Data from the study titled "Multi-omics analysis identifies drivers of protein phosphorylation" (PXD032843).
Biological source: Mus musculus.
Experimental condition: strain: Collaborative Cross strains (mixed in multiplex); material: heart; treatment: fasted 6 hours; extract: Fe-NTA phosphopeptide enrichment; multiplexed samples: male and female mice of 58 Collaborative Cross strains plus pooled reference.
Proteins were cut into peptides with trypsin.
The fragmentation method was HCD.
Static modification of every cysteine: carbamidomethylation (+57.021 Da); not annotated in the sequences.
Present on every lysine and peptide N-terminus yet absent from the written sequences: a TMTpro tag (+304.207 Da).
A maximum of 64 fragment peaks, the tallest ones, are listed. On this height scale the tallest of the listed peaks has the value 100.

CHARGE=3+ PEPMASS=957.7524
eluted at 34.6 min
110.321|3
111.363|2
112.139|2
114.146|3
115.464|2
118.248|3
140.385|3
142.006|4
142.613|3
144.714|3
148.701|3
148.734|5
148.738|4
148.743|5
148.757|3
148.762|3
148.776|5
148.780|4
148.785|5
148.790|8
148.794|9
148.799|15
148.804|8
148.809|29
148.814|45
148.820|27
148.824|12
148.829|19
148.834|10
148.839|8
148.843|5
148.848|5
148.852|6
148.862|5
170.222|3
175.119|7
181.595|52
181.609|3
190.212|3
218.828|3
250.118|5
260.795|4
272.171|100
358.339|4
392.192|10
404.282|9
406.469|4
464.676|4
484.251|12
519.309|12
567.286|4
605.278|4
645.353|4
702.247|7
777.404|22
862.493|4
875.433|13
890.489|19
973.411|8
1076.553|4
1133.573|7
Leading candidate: VDGSNLEGGSQQGPST[Phospho]PPNT[Phospho]PDPR
Confidence: 60%
Other possibilities: VDGSNLEGGSQQGPS[Phospho]TPPNT[Phospho]PDPR - 20%; VDGSNLEGGS[Phospho]QQGPSTPPNT[Phospho]PDPR - 10%
The fragments leave the site open.
Source protein: Myozenin-2 (Myoz2, Q9JJW5)
Residues: 92-115
Protein's organism: Mus musculus
Marked peaks (best match):
m/z 175.119: y1
m/z 272.171: y2
m/z 404.282: b1
m/z 484.251: y4
m/z 519.309: b2
m/z 567.286: y5-H3PO4
m/z 645.353: b4-H2O
m/z 702.247: int. PPNT[Phospho]PD
m/z 777.404: b5
m/z 862.493: a6
m/z 875.433: y8-H3PO4
m/z 890.489: b6
m/z 973.411: y8
m/z 1076.553: b8
m/z 1133.573: b9